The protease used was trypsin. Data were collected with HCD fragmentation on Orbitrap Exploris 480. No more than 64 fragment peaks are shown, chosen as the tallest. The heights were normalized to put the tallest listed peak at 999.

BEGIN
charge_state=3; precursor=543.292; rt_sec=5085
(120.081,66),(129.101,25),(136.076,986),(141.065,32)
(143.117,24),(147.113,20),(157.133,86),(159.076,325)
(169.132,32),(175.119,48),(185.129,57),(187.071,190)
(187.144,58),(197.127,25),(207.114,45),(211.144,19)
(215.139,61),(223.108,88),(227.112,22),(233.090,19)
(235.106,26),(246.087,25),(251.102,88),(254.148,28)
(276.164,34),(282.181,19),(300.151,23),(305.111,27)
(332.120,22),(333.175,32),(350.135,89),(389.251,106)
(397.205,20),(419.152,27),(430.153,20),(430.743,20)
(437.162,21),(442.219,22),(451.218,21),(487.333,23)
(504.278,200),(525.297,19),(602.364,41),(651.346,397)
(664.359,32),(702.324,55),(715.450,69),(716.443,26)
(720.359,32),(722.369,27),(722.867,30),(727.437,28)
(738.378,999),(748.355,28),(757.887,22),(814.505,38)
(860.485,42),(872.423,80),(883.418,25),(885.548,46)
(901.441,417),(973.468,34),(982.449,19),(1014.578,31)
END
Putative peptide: LADENAEAVIDAIRK
Posterior probability: 0.90
Chemical formula: C69H118N20O25 | Intensity explained: 9% | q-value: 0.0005 | Precursor neutral mass: 1626.854 Da | Order not fixed by the main ion series: E4-A6, A12-R14
Ion assignments: a2 at 157.133 | y6 at 715.450 | b2 at 185.129 | y8 at 885.548 | y5 at 602.364 | y7 at 814.505 | y9 at 1014.578 | y13²⁺+i at 722.867 | y13²⁺ at 722.369 | y1-H2O at 129.101 | y4 at 487.333 | b3 at 300.151 | y14²⁺ at 757.887 | y1 at 147.113